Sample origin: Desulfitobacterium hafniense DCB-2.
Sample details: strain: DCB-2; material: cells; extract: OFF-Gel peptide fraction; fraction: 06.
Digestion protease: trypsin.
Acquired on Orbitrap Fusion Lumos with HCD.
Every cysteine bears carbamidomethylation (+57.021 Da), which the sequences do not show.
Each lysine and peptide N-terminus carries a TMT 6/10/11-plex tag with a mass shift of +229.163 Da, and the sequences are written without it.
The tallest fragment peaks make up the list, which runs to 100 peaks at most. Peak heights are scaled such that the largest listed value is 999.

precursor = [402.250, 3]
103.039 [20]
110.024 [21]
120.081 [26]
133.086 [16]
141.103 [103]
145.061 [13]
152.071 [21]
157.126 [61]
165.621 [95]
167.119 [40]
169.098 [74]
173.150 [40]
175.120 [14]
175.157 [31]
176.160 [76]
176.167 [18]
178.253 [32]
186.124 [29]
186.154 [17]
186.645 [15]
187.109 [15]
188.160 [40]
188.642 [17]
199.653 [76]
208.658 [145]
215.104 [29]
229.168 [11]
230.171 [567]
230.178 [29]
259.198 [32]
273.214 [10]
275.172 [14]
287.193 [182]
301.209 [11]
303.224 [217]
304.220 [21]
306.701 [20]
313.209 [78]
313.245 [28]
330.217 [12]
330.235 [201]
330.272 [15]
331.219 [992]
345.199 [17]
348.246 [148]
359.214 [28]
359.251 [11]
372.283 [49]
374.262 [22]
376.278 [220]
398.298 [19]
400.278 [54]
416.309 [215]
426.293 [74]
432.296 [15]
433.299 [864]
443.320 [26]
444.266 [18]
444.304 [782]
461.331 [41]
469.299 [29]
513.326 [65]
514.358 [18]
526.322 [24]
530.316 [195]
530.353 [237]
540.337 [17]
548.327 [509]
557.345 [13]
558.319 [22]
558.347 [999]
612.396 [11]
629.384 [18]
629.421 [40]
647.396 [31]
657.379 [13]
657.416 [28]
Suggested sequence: TINVDGK
Probability correct: 0.99
Elemental formula: C47[13C]8H95N11[15N]2O16
Calculated monoisotopic mass: 1203.7229 Da
Bonds covered: 6 of 6
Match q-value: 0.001
Protein: Large ribosomal subunit protein uL23 (rplW, B8G1W8)
Residues: 56-62
Neutral mass: 1203.728 Da
Interpreted peaks: 558.347 -> b3 | 331.219 -> b1 | 433.299 -> y2 | 444.304 -> b2 | 230.171 -> whole tag | 548.327 -> y3 | 530.353 -> a3 | 376.278 -> y1 | 303.224 -> a1 | 416.309 -> a2 | 530.316 -> y3-H2O | 426.293 -> b2-H2O | 629.421 -> a4 | 647.396 -> y4 | 215.104 -> int. VD | 657.416 -> b4 | 629.384 -> y4-H2O | 540.337 -> b3-H2O | 188.642 -> y1(2+) | 187.109 -> int. VD-CO | 359.251 -> y1-NH3